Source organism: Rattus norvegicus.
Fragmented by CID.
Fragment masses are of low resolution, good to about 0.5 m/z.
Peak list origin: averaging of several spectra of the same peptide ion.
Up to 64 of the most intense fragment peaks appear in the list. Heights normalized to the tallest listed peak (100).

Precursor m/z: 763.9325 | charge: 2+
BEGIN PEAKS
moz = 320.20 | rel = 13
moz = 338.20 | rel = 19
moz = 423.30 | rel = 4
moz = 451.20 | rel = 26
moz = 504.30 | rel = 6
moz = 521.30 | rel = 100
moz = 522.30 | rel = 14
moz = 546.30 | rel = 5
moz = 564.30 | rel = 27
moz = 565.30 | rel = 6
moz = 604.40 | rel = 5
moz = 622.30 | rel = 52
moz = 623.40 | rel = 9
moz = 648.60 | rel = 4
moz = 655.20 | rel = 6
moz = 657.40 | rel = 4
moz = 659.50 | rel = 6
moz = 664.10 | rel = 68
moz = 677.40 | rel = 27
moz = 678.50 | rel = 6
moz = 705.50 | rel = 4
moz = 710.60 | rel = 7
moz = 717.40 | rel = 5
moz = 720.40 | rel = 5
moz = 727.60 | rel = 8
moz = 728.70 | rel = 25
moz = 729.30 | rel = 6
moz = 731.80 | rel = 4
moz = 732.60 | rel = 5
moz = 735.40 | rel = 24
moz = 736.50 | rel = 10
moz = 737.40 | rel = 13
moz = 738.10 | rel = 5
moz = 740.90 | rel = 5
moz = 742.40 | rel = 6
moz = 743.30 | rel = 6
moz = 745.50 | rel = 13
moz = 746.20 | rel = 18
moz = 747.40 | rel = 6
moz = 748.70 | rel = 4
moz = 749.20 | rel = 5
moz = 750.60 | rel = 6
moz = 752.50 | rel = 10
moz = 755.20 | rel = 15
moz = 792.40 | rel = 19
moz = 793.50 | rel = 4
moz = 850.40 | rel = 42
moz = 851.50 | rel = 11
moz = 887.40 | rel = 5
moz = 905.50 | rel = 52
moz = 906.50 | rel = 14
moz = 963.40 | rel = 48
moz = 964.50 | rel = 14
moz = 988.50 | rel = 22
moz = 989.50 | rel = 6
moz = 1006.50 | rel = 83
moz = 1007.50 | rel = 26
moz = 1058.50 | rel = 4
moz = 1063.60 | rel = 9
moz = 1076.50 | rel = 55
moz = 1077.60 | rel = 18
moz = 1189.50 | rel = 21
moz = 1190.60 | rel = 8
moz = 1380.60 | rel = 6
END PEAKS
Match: SIHIILDLTPNYK
Confidence: 99%
PTMs: none | Elemental formula: C71H115N17O20 | Calculated mass: 1525.8504 Da | Backbone bonds with an ion: 10 of 12 | From protein: Amino acid transporter heavy chain SLC3A2 (Slc3a2, Q794F9) | Residues the ladder does not order: P10-Y12
Peak labels:
* 521.30 = y4
* 622.30 = y5
* 735.40 = y6
* 850.40 = y7
* 963.40 = y8
* 1076.50 = y9
* 1189.50 = y10
* 664.10 = y11^2
* 720.40 = y12^2
* 338.20 = b3
* 451.20 = b4
* 564.30 = b5
* 677.40 = b6
* 792.40 = b7
* 905.50 = b8
* 1006.50 = b9
* 1380.60 = b12
* 604.40 = y5-H2O
* 717.40 = y6-H2O
* 1058.50 = y9-H2O
* 320.20 = b3-H2O
* 546.30 = b5-H2O
* 659.50 = b6-H2O
* 887.40 = b8-H2O
* 988.50 = b9-H2O
* 423.30 = a4
* 755.20 = prec-H2O^2
* 522.30 = y4+i
* 565.30 = b5+i
* 623.40 = y5+i
* 678.50 = b6+i
* 736.50 = y6+i
* 793.50 = b7+i
* 851.50 = y7+i
* 906.50 = b8+i
* 964.50 = y8+i
* 989.50 = b9-H2O+i
* 1007.50 = b9+i
* 1077.60 = y9+i
* 1190.60 = y10+i